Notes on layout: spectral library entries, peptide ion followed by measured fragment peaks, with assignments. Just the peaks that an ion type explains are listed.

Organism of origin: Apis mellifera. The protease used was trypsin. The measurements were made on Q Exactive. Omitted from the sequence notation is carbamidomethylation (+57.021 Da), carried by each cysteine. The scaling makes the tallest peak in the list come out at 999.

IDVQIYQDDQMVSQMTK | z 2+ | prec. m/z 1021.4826
229.117=331 = b2
248.160=234 = y2
328.184=268 = b3
343.160=322 = internal-DVQ
456.245=385 = b4
594.286=867 = y5
693.357=206 = y6
1182.511=418 = y10
1473.630=999 = y12
How sure: 0.99